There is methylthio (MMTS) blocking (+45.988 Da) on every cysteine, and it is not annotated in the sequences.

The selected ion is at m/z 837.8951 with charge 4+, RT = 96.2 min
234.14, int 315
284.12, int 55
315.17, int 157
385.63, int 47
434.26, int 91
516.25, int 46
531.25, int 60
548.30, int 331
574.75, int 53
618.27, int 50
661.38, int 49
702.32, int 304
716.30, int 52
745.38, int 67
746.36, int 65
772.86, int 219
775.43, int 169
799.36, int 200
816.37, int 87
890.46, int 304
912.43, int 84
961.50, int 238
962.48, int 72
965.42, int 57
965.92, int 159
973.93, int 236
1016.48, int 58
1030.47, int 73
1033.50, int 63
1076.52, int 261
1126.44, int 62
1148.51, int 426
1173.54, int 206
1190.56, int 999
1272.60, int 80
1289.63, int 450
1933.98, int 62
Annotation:
| m/z | ion |
|---|---|
| 234.14 | y2 +SK |
| 434.26 | y4 +SI |
| 548.30 | y5 +N |
| 661.38 | y6 +I |
| 775.43 | y7 +N |
| 890.46 | y8 +D |
| 961.50 | y9 +A |
| 1076.52 | y10 +D |
| 1190.56 | y11 +N |
| 1289.63 | y12 +V |
| 315.17 | b3 +KAD |
| 531.25 | b5 +SE |
| 618.27 | b6 +S |
| 746.36 | b7 +K |
| 1033.50 | b10 +SEA |
| 1148.51 | b11 +D |
| 574.75 | b11^2 |
| 716.30 | b14^2 +PEG |
| 772.86 | b15^2 +L |
| 816.37 | b16^2 +S |
| 973.93 | b19^2 +NSN |
| 1030.47 | b20^2 +I |
| 1173.54 | y11-NH3 |
| 1272.60 | y12-NH3 |
| 965.42 | b19-NH3^2 |
| 284.12 | int. ADP |
ID: KADSESKSEADPEGLSNSNIVNDADNINSISK (0.99)
Formula: C135H222N40O59 | Calculated monoisotopic mass: 3347.5601 Da | Precursor mass error: -2.6 ppm | Explained intensity: 82% | Bond coverage: 20 of 31 | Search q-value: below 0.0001 | Protein: Inositol hexakisphosphate and diphosphoinositol-pentakisphosphate kinase (VIP1, Q06685) | Observed mass: 3347.551 Da

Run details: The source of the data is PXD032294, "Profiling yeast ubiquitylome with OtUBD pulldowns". Organism: Saccharomyces cerevisiae. Digest: trypsin. The measurements were made on Q Exactive.